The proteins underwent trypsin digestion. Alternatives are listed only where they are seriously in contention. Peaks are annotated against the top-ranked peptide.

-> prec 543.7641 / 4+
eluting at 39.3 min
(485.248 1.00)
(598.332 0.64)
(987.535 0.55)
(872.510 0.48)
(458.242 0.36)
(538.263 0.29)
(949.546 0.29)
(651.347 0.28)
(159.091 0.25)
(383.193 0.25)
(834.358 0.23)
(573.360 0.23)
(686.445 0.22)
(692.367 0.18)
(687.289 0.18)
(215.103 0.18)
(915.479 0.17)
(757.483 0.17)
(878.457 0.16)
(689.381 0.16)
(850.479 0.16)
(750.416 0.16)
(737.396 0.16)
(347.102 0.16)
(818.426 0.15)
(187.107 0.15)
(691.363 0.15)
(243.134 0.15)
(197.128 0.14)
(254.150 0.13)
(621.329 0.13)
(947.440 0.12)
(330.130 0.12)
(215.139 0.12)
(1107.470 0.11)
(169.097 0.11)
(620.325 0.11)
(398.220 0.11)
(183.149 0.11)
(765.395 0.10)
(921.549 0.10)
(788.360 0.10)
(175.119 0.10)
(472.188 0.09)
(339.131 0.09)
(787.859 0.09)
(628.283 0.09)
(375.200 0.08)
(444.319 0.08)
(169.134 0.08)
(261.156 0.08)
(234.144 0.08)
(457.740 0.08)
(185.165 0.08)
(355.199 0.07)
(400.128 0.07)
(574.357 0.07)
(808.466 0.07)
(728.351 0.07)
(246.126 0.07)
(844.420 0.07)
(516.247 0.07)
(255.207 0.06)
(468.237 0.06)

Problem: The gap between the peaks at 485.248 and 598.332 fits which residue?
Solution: Taking the difference yields 113.084, in agreement with leucine or isoleucine (L/I), residue mass 113.084.

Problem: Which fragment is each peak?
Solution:
261.156: y2
485.248: b4
598.332: b5
687.289: y5
787.859: y12^2
788.360: y12^2 13C
808.466: b7
834.358: y6
947.440: y7
1107.470: y8

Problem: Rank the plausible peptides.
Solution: NRVDIPLEQC[Carbamidomethyl]LFC[Carbamidomethyl]EHNK (confident)

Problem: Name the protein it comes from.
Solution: Cytoplasmic 60S subunit biogenesis factor REI1 (REI1, P38344), residues 155 to 171.

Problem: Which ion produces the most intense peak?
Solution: m/z 485.248 is b4: the first 4 residues (NRVD), charge 1+.

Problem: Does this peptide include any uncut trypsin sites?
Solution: Yes; the enzyme missed 1, after R2.

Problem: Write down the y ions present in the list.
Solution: y2, y5, y6, y7, y8 and y12.